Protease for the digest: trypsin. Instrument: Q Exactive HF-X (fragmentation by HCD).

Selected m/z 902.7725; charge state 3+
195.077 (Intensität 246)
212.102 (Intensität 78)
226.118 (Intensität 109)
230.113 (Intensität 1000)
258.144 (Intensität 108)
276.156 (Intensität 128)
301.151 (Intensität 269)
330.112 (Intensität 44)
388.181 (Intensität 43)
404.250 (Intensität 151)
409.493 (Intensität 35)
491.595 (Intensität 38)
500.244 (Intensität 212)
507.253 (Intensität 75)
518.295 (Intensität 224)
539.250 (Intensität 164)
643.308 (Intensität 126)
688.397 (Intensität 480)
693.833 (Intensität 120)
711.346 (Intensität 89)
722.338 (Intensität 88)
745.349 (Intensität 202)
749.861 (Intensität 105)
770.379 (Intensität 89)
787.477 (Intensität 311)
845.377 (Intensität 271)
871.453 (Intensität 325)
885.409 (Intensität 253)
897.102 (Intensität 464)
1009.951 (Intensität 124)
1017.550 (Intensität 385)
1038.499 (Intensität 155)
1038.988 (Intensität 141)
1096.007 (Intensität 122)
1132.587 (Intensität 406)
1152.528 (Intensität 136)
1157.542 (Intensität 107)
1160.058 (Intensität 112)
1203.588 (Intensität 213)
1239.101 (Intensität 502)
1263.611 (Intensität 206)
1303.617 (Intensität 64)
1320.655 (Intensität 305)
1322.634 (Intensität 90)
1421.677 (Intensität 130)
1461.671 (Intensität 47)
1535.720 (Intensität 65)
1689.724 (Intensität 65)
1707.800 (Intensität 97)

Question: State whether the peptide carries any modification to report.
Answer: Negative.

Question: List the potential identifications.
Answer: TQASKDRPDATNTGMDTEVGLNKEK (0.99)

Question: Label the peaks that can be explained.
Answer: 212.10 b2-H2O, 230.11 b2, 258.14 y2-H2O, 276.16 y2, 301.15 b3, 388.18 b4, 404.25 y3, 500.24 b9^2, 518.30 y4, 643.31 b12^2, 688.40 y6, 693.83 b13^2, 711.35 y13^2, 722.34 b14^2, 770.38 b7-NH3, 787.48 y7, 845.38 b16^2, 897.10 parent-NH3^3, 1009.95 b19^2, 1017.55 y9, 1038.50 y19^2, 1096.01 y20^2, 1132.59 y10, 1160.06 y21^2, 1203.59 y22^2, 1239.10 y23^2, 1263.61 y11, 1303.62 y12-NH3, 1320.66 y12, 1421.68 y13, 1535.72 y14, 1689.72 b16, 1707.80 y16

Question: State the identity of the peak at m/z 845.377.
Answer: Peak m/z 845.377 -> b16^2: the first 16 residues (TQASKDRPDATNTGMD), charge 2+.